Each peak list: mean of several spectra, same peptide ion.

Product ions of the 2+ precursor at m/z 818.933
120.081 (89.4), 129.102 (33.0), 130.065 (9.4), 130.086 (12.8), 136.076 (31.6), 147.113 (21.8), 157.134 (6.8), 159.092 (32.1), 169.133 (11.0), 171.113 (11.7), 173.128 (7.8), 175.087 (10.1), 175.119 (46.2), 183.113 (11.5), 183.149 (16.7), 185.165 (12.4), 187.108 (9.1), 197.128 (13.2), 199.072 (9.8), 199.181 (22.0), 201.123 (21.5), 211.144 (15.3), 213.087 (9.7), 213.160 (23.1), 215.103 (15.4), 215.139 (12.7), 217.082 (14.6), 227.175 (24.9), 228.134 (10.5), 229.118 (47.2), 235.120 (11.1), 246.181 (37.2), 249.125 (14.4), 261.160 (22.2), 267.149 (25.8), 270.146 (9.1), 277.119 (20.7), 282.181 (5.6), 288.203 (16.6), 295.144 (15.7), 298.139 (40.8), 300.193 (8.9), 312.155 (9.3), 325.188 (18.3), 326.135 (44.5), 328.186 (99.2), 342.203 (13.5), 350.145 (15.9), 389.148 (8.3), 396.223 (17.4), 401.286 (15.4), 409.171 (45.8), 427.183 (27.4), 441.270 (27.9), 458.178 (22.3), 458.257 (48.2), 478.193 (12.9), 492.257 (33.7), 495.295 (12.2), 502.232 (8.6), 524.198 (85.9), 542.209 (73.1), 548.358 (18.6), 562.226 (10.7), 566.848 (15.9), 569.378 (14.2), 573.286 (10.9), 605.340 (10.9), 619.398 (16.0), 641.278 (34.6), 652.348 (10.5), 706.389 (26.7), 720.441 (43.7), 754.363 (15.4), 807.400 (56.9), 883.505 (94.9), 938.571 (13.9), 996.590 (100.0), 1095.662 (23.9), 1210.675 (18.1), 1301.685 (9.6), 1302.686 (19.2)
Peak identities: F immonium = 120.081, Y immonium = 136.076, internal-VT-28 = 173.128, y1 = 175.119, internal-VT-18 = 183.113, internal-VL-28 = 185.165, internal-DV-28 = 187.108, a2 = 199.072, internal-IL-28 = 199.181, internal-VT = 201.123, internal-VL = 213.160, internal-DV = 215.103, internal-TD = 217.082, internal-IL = 227.175, internal-FI = 261.160, y2 = 288.203, a3 = 298.139, b3 = 326.135, internal-DVL = 328.186, y3 = 401.286, b4-18 = 409.171, b4 = 427.183, b5-18 = 524.198, b5 = 542.209, y4 = 548.358, y5 = 619.398, b6 = 641.278, y6 = 720.441, b7 = 754.363, y7 = 883.505, y8 = 996.590, y9 = 1095.662, y10 = 1210.675
Match: Q[Gln->pyro-Glu]DVTDVLYTAFILR
Confidence: 99%
Elemental formula: C76H117N17O23
Explained intensity: 57%
Bonds covered: 11 of 13
Protein: Flagellar protein FliL (fliL, P0ABX8)
Order taken from the database: Q1-V3

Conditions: Source species: Escherichia coli. The fragmentation method was HCD.